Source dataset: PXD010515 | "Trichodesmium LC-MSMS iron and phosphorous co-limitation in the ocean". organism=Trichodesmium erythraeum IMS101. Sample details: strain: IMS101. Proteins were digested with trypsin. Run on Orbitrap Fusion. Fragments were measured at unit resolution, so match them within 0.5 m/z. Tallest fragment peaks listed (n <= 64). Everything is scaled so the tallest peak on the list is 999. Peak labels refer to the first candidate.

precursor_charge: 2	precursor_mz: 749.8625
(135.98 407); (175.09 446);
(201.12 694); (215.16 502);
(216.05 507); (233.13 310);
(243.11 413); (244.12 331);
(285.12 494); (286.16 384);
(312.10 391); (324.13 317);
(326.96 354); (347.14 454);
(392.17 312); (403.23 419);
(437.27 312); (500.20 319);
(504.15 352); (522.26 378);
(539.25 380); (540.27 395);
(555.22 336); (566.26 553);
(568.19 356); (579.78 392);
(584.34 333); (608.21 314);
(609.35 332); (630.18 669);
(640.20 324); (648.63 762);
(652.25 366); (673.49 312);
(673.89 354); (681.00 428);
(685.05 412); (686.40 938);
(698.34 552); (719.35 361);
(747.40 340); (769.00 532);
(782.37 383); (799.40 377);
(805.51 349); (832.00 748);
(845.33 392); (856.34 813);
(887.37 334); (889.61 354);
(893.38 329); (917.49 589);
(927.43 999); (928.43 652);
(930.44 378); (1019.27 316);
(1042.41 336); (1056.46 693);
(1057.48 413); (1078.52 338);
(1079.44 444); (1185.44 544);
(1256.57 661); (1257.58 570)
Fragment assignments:
- Imm-Y, 135.98
- y1, 175.09
- a2, 215.16
- b2, 243.11
- y5, 686.40
- y6, 799.40
- y7, 856.34
- y8, 927.43
- y8 13C, 928.43
- y9, 1056.46
- y9 13C, 1057.48
- y10, 1185.44
- y11, 1256.57
- y11 13C, 1257.58
Best match: ELAEEAGISNFYR, 99%
Share of listed intensity explained: 29%
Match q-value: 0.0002
Source protein: Ferrochelatase (hemH, Q10WR6)